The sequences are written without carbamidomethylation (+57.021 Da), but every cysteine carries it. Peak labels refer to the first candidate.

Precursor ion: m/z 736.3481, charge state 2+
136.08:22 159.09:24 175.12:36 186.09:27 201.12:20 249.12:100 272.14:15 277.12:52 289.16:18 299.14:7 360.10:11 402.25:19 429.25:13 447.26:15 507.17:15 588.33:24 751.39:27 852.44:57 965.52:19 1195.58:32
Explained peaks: {"y1 +R": 175.12, "y2 +N": 289.16, "y3 +L": 402.25, "y4 +W": 588.33, "y5 +Y": 751.39, "y6 +T": 852.44, "y7 +I": 965.52, "y9 +DD": 1195.58, "b2 +FE": 277.12, "b4 +DD": 507.17, "y2-NH3": 272.14, "a2": 249.12, "int(EDD)": 360.10, "imm(Y)": 136.08, "imm(W)": 159.09}
Ranking: {"FEDDITYWLNR": "99%"}
Chemical formula: C68H94N16O21
Monoisotopic mass: 1470.6779 Da
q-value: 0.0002
Residues whose order the peaks leave open: F1-E2

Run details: The sample originates from Equus caballus. Recorded for this sample: material: synovial fluid; health: healthy; collection: post mortem, abattoir; extract: ProteoMiner low-abundance protein enrichment, on-bead tryptic digest. The digest was prepared with trypsin. Instrument: Q Exactive.